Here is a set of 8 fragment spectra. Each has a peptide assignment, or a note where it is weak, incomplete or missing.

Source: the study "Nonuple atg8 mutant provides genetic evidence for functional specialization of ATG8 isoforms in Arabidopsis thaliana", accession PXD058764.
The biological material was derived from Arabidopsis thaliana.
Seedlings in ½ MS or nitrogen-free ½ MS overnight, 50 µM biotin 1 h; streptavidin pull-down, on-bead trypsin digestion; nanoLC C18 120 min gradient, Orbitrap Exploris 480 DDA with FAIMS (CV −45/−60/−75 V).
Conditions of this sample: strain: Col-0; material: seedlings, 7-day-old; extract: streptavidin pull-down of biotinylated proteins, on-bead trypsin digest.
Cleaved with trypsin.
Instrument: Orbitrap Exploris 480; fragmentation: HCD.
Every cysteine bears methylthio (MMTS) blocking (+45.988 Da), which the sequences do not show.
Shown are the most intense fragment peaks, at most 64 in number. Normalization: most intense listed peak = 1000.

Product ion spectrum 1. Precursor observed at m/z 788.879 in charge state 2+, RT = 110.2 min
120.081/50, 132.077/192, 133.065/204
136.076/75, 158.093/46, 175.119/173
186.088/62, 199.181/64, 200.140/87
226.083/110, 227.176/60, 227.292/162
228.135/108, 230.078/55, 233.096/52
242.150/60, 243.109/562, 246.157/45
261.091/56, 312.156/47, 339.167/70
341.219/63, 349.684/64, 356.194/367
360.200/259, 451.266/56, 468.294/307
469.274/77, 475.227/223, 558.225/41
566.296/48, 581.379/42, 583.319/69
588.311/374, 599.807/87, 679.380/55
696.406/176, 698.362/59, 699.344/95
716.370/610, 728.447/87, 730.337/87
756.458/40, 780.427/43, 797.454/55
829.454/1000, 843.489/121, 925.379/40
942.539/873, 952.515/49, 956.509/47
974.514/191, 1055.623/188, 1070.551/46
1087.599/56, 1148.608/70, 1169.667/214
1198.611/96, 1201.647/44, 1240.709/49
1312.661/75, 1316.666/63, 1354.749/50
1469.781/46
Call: MEDNLMDFLPPVR [good, 90%]
Chemical formula: C69H109N17O21S2; Matched intensity: 14%; Neutral mass: 1575.743 Da; Residues whose order the peaks leave open: M1-E2, M6-D7, P10-V12
What each peak is:
m/z 120.081: imm F
m/z 158.093: y1-NH3+
m/z 175.119: y1+
m/z 233.096: a2+
m/z 261.091: b2+
m/z 451.266: y4-NH3+
m/z 468.294: y4+
m/z 581.379: y5+
m/z 728.447: y6+
m/z 956.509: y8-H2O+
m/z 974.514: y8+
m/z 1087.599: y9+
m/z 1201.647: y10+
m/z 1316.666: y11+

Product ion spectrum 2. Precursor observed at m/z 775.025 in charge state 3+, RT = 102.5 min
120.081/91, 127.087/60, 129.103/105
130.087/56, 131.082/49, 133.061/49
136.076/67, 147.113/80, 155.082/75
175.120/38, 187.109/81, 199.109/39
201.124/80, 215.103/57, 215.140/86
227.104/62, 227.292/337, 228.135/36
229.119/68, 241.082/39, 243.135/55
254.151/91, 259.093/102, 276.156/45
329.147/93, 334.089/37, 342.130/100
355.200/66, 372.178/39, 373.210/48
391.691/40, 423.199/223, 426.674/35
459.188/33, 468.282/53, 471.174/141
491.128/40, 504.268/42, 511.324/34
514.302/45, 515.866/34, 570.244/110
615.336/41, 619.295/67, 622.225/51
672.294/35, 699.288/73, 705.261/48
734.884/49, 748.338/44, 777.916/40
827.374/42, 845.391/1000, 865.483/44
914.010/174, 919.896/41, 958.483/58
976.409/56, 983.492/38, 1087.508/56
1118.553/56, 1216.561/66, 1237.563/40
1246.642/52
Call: GTITLEECTIEEIPEDEVEK [firm, 99%]
Chemical formula: C97H159N21O40S2; Matched intensity: 63%; Neutral mass: 2322.053 Da; Residues whose order the peaks leave open: G1-T4, L5-E6, E7-I10, E17-V18
What each peak is:
m/z 129.103: y1-H2O+
m/z 130.087: y1-NH3+
m/z 131.082: a2+
m/z 147.113: y1+
m/z 199.109: internal-PE-CO
m/z 201.124: internal-EV-CO
m/z 215.140: internal-TI
m/z 227.104: internal-PE
m/z 229.119: internal-EV
m/z 241.082: internal-EE-H2O
m/z 243.135: internal-LE
m/z 254.151: b3-H2O+
m/z 259.093: internal-EE
m/z 276.156: y2+
m/z 342.130: internal-PED
m/z 355.200: b4-H2O+
m/z 372.178: internal-LEE
m/z 373.210: b4+
m/z 423.199: y7++
m/z 468.282: b5-H2O+
m/z 471.174: internal-PEDE
m/z 504.268: y4+
m/z 570.244: internal-PEDEV
m/z 615.336: b6+
m/z 619.295: y5+
m/z 699.288: internal-PEDEVE
m/z 748.338: y6+
m/z 827.374: y7-H2O+
m/z 845.391: y7+
m/z 958.483: y8+
m/z 976.409: b9-H2O+
m/z 1087.508: y9+
m/z 1216.561: y10+

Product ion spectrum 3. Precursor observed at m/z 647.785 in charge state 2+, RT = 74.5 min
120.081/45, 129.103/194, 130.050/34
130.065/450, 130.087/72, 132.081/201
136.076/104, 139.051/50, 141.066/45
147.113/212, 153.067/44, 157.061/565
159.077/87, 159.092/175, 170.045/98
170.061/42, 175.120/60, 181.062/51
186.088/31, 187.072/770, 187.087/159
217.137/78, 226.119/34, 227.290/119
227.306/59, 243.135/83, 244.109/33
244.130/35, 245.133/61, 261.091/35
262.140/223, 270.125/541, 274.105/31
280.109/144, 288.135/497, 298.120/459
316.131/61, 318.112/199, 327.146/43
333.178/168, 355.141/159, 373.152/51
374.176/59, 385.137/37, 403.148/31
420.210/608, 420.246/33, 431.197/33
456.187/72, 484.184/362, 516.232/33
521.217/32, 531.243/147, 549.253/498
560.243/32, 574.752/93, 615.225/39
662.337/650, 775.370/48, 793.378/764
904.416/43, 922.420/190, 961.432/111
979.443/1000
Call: EWGEMLESADK [firm, 99%]
Chemical formula: C55H83N13O21S; Matched intensity: 73%; Neutral mass: 1293.555 Da; Residues whose order the peaks leave open: E1-W2
What each peak is:
m/z 129.103: y1-H2O+
m/z 130.087: y1-NH3+
m/z 141.066: internal-SA-H2O
m/z 147.113: y1+
m/z 159.077: internal-SA
m/z 159.092: imm W
m/z 187.072: internal-GE
m/z 217.137: internal-ML-CO
m/z 243.135: internal-LE
m/z 244.109: internal-WG
m/z 244.130: y2-H2O+
m/z 245.133: internal-ML
m/z 261.091: internal-EM
m/z 262.140: y2+
m/z 274.105: internal-SAD
m/z 288.135: a2+
m/z 298.120: b2-H2O+
m/z 316.131: b2+
m/z 318.112: internal-GEM
m/z 333.178: y3+
m/z 355.141: b3-H2O+
m/z 373.152: b3+
m/z 374.176: internal-EML
m/z 403.148: internal-ESAD
m/z 420.210: y4+
m/z 431.197: internal-GEML
m/z 484.184: b4-H2O+
m/z 531.243: y5-H2O+
m/z 549.253: y5+
m/z 574.752: y10-NH3++
m/z 615.225: b5-H2O+
m/z 662.337: y6+
m/z 775.370: y7-H2O+
m/z 793.378: y7+
m/z 904.416: y8-H2O+
m/z 922.420: y8+
m/z 961.432: y9-H2O+
m/z 979.443: y9+

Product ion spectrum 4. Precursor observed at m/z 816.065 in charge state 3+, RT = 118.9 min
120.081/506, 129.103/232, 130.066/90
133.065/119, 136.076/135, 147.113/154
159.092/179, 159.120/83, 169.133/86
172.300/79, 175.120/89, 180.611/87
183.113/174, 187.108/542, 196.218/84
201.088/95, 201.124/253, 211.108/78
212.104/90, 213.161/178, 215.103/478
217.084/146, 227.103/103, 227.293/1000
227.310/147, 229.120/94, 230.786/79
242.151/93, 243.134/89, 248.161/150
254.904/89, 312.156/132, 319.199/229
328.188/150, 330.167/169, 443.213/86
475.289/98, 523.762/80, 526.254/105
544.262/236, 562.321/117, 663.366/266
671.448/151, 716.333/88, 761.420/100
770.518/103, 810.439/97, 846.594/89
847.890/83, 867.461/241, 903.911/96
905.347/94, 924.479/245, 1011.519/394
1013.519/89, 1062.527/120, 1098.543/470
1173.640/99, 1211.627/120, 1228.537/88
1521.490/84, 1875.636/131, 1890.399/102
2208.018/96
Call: DVLDTLGSSMTDLSSGGFTSGVATK [good, 90%]
Chemical formula: C102H168N26O41S; Matched intensity: 55%; Neutral mass: 2445.173 Da; Residues whose order the peaks leave open: D1-V2, L6-D12, G21-V22
What each peak is:
m/z 120.081: imm F
m/z 129.103: y1-H2O+
m/z 147.113: y1+
m/z 187.108: a2+
m/z 201.124: y4-NH3++
m/z 213.161: internal-VL
m/z 215.103: b2+
m/z 217.084: internal-DT
m/z 229.120: internal-LD
m/z 248.161: y2+
m/z 312.156: internal-LDT-H2O
m/z 319.199: y3+
m/z 328.188: b3+
m/z 330.167: internal-LDT
m/z 443.213: b4+
m/z 475.289: y5+
m/z 526.254: b5-H2O+
m/z 544.262: b5+
m/z 562.321: y6+
m/z 663.366: y7+
m/z 810.439: y8+
m/z 867.461: y9+
m/z 924.479: y10+
m/z 1011.519: y11+
m/z 1098.543: y12+
m/z 1211.627: y13+

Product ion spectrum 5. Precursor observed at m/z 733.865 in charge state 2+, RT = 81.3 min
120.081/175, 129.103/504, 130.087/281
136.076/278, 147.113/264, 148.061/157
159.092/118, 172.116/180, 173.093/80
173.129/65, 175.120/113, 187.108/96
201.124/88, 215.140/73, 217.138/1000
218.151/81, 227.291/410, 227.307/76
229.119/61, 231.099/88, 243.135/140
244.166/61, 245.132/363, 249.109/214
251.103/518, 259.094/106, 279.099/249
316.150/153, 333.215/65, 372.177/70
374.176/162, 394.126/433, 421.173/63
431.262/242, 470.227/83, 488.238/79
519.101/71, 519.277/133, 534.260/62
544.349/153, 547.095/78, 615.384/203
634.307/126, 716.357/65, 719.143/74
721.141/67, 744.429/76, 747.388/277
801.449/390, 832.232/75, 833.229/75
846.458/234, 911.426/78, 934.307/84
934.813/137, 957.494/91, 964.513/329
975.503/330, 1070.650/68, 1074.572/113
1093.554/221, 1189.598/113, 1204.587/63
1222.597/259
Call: MLEEYGEALGNLK [firm, 99%]
Chemical formula: C64H103N15O22S; Matched intensity: 44%; Neutral mass: 1465.715 Da; Residues whose order the peaks leave open: M1-L2, G10-L12
What each peak is:
m/z 129.103: y1-H2O+
m/z 130.087: y1-NH3+
m/z 136.076: imm Y
m/z 147.113: y1+
m/z 217.138: a2+
m/z 245.132: b2+
m/z 372.177: internal-LEE
m/z 374.176: b3+
m/z 421.173: internal-YGEA
m/z 431.262: y4+
m/z 544.349: y5+
m/z 615.384: y6+
m/z 744.429: y7+
m/z 801.449: y8+
m/z 964.513: y9+
m/z 1093.554: y10+
m/z 1204.587: y11-H2O+
m/z 1222.597: y11+

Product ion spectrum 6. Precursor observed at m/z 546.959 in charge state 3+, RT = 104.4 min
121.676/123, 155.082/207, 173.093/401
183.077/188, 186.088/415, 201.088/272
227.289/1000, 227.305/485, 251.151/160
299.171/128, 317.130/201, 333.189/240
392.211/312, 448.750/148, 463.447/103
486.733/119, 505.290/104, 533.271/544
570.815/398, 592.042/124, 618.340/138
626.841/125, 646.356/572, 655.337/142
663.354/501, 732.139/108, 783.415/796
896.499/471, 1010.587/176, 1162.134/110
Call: EAIGQMLLHLAEASR [firm, 99%]
Chemical formula: C70H119N21O22S; Matched intensity: 66%; Neutral mass: 1637.855 Da; Residues whose order the peaks leave open: E1-A2, G4-Q5, A11-E12, A13-R15
What each peak is:
m/z 173.093: a2+
m/z 183.077: b2-H2O+
m/z 186.088: internal-GQ
m/z 201.088: b2+
m/z 251.151: internal-LH
m/z 299.171: internal-IGQ
m/z 317.130: internal-GQM
m/z 333.189: y3+
m/z 392.211: y7++
m/z 448.750: y8++
m/z 505.290: y9++
m/z 533.271: y5+
m/z 570.815: y10++
m/z 646.356: y6+
m/z 663.354: y12++
m/z 783.415: y7+
m/z 896.499: y8+

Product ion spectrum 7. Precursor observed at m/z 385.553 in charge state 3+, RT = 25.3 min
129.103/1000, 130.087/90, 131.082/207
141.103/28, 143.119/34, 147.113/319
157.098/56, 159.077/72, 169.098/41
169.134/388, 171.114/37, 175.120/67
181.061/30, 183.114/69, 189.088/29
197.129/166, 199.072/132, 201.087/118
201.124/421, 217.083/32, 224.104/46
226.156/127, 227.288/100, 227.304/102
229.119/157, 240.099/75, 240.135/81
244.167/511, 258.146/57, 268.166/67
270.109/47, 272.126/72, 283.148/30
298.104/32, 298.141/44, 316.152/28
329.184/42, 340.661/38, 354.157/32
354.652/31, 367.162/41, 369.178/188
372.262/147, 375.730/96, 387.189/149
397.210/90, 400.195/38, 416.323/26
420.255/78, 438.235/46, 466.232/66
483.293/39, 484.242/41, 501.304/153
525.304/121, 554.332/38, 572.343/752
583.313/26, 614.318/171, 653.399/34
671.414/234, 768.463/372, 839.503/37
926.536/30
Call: VESAPVAEKPK [firm, 99%]
Chemical formula: C51H87N13O17; Matched intensity: 86%; Neutral mass: 1153.637 Da; Residues whose order the peaks leave open: V1-E2
What each peak is:
m/z 129.103: y1-H2O+
m/z 130.087: y1-NH3+
m/z 131.082: internal-SA-CO
m/z 141.103: internal-AP-CO
m/z 143.119: internal-VA-CO
m/z 147.113: y1+
m/z 159.077: internal-SA
m/z 169.098: internal-AP
m/z 169.134: internal-PV-CO
m/z 171.114: internal-VA
m/z 189.088: internal-ES-CO
m/z 197.129: internal-PV
m/z 199.072: internal-ES-H2O
m/z 201.087: internal-AE
m/z 201.124: a2+
m/z 217.083: internal-ES
m/z 226.156: y2-H2O+
m/z 229.119: b2+
m/z 240.135: internal-EK-H2O
m/z 244.167: y2+
m/z 258.146: internal-EK
m/z 268.166: internal-APV
m/z 298.141: b3-H2O+
m/z 316.152: b3+
m/z 329.184: internal-AEK
m/z 369.178: b4-H2O+
m/z 372.262: y3+
m/z 375.730: y7-H2O++
m/z 387.189: b4+
m/z 397.210: internal-PVAE
m/z 420.255: y8++
m/z 466.232: b5-H2O+
m/z 483.293: y4-H2O+
m/z 484.242: b5+
m/z 501.304: y4+
m/z 525.304: internal-PVAEK
m/z 554.332: y5-H2O+
m/z 572.343: y5+
m/z 583.313: b6+
m/z 653.399: y6-H2O+
m/z 671.414: y6+
m/z 768.463: y7+
m/z 839.503: y8+
m/z 926.536: y9+

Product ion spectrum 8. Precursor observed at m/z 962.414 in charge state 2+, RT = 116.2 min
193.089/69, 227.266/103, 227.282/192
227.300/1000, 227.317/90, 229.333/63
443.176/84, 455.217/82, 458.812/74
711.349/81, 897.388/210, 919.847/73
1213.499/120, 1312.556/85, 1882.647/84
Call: WPGAEAVGSGDPLEDFCK [tentative, 60%]
Neutral mass: 1922.813 Da
What each peak is:
m/z 443.176: y3+
m/z 455.217: internal-DPLE
m/z 711.349: b7+
m/z 897.388: y7+
m/z 1213.499: y11+
m/z 1312.556: y12+